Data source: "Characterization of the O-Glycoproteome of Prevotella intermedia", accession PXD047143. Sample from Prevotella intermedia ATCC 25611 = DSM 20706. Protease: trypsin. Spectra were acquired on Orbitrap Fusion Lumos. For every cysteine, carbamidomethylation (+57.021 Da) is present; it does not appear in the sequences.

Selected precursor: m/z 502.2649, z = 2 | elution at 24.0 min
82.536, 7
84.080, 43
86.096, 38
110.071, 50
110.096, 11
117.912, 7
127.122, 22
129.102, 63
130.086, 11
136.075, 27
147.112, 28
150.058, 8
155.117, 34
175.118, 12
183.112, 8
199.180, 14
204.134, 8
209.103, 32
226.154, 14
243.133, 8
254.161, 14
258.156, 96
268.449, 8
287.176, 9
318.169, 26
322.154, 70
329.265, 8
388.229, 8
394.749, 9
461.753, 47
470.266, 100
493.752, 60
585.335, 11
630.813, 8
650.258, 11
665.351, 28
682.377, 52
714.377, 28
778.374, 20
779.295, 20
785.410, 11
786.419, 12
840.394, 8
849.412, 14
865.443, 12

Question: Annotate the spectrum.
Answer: 175.118 -> y1 +R, 322.154 -> y2 +M[Oxidation], 778.374 -> y6, 849.412 -> y7 +A, 155.117 -> b1 +[Delta:H(2)C(2)]-K, 226.154 -> b2 +A, 682.377 -> b6, 258.156 -> y2-64, 585.335 -> y5-64, 714.377 -> y6-64, 785.410 -> y7-64, 665.351 -> b6-17, 127.122 -> a1, 470.266 -> precursor-64(2+), 493.752 -> precursor-17(2+), 84.080 -> K-17 immonium, 86.096 -> L/I immonium

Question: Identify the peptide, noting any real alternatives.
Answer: [Delta:H(2)C(2)]-KAELVDM[Oxidation]R
Est. probability: 85%

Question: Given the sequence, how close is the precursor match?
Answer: The error is -1.6 ppm, given a calculated m/z of 502.2657.